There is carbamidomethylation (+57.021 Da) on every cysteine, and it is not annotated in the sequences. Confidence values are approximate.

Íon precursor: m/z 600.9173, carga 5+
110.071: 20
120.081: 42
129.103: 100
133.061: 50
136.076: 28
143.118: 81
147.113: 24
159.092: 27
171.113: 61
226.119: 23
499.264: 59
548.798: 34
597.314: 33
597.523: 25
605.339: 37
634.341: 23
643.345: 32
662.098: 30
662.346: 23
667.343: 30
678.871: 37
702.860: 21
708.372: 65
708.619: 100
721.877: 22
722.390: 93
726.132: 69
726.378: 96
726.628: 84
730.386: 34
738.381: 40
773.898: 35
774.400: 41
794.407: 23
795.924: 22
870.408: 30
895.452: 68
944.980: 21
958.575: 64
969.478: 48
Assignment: VAADLRDKATAVGWAAAHFSAEKTVEGTK - 90%
PTMs: none
Chemical formula: C132H210N38O42
Observed mass: 2999.550 Da
Order taken from the database: V1-A2, A3-A11, G13-W14, H18-K23, T24-T28
Ion assignments: 110.07 [immonium H], 120.08 [immonium F], 129.10 [y1-H2O+], 143.12 [a2+], 147.11 [y1+], 159.09 [immonium W], 171.11 [b2+], 597.31 [prec-H2O^5], 634.34 [y6+], 667.34 [y12++], 702.86 [y13++], 738.38 [y14++], 773.90 [y15++], 774.40 [y15++ iso1], 895.45 [y17++], 944.98 [y18++]

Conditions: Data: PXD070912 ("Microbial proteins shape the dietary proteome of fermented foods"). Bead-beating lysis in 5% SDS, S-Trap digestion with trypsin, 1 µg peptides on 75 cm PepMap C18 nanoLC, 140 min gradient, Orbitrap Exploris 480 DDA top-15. Recorded for this sample: material: tempeh; extract: SDS lysate, S-Trap tryptic peptides. Proteins were digested with trypsin. MS2 spectra: HCD, acquired on Orbitrap Exploris 480.